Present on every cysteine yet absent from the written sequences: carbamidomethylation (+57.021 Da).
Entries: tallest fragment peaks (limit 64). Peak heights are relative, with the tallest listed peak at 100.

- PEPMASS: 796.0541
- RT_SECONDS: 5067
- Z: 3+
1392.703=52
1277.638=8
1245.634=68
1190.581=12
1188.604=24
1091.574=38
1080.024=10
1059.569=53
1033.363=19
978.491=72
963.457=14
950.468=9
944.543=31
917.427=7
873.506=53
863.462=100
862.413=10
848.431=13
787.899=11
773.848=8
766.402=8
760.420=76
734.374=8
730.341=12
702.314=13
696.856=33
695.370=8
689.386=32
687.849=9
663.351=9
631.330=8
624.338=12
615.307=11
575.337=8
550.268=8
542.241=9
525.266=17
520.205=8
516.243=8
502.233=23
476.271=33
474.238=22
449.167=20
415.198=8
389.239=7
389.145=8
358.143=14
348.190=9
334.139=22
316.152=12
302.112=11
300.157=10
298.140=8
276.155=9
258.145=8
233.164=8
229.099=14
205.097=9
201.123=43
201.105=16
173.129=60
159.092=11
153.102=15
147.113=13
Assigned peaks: 550.268 -> y4, 663.351 -> y5 +I, 734.374 -> y6 +A, 848.431 -> y7 +N, 963.457 -> y8 +D, 1190.581 -> y10 +NL, 229.099 -> b2 +PM, 358.143 -> b3 +E, 542.241 -> b10++, 862.413 -> b16++, 201.105 -> a2
Candidate: PMEISGTHTEINLDNAIDM[Oxidation]IR
Match confidence: 0.90
Modified residues: oxidation on M19; Elemental formula: C99H164N28O36S2; Monoisotopic mass: 2385.1304 Da; Precursor mass error: +4.2 ppm; Share of listed intensity explained: 10%; Backbone bonds with an ion: 9 of 20; Protein: NAD(P) transhydrogenase, mitochondrial (NNT, P11024); Order not shown by the fragments: P1-M2, I4-E10, N12-L13, D18-R21

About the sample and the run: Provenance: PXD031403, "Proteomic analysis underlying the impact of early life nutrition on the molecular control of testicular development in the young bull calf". Sample origin: Bos taurus. Testis tissue homogenized, digested with PreOmics iST kit; label-free DDA on Q Exactive HF-X with M-Class UPLC, C18 column, 85 min gradient. Sample details: material: testes parenchyma. The proteins were cleaved with trypsin. The fragmentation method was HCD.